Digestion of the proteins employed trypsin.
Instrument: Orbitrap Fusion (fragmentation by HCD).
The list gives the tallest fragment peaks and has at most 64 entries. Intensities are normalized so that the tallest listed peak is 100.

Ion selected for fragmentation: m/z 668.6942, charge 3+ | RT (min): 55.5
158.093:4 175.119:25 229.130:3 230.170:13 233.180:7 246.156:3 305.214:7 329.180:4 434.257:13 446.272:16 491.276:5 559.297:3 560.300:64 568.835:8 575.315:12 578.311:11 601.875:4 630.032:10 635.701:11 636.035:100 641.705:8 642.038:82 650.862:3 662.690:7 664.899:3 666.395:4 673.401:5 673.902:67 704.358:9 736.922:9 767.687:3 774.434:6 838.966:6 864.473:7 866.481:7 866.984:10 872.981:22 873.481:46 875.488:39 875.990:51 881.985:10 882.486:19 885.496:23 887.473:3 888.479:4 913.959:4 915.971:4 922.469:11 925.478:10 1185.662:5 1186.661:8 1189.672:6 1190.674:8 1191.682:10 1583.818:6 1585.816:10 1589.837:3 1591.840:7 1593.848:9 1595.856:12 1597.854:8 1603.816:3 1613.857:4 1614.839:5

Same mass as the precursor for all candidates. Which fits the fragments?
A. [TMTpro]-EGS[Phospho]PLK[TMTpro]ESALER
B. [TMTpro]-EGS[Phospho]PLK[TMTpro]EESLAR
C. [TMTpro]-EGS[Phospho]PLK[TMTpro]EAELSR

Result: B, [TMTpro]-EGS[Phospho]PLK[TMTpro]EESLAR. b and y ions matched: 8 for A, 10 for B and 8 for C.

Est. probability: 0.99
Interpreted peaks: y1 (175.119) | y2 (246.156) | y4 (446.272) | y5 (575.315) | y6 (704.358) | y7++ (568.835) | y9++ (673.902) | b1 (434.257) | b2 (491.276) | b6++ (650.862) | y1-NH3 (158.093) | y2-NH3 (229.130) | y9-H2O++ (664.899) | y11-H3PO4++ (736.922) | b3-H3PO4 (560.300) | b6-H3PO4++ (601.875) | b7-H3PO4++ (666.395) | b9-H3PO4++ (774.434) | prec-H3PO4+++ (636.035) | prec-H2O+++ (662.690) | cleaved tag (305.214)